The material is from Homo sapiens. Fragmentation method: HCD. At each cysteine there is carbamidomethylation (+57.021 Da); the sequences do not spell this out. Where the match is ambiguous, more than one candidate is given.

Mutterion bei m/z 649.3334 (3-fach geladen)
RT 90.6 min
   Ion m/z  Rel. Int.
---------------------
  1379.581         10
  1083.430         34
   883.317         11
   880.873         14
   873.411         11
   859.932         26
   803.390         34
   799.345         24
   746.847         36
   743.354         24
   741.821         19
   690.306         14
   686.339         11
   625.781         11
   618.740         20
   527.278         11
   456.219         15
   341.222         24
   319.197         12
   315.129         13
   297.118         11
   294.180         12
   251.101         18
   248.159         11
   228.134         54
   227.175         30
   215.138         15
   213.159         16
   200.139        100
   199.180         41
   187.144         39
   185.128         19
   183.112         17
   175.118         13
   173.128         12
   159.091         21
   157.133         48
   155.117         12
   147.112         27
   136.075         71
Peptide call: NLIIIETDHNAYTEATK
Chance of being right: 0.99
Formula: C85H136N22O30; Precursor mass error: -0.5 ppm; Explained intensity: 51%; Taxon: Homo sapiens; Order taken from the database: N1-L2, T7-E14
Ion assignments: imm Y (136.075), y1+ (147.112), LI-CO internal (199.180), a2+ (200.139), LI internal (227.175), b2+ (228.134), y2+ (248.159), y3+ (319.197), b3+ (341.222), y11++ (625.781), y12++ (690.306), y13++ (746.847), y14++ (803.390), y15++ (859.932)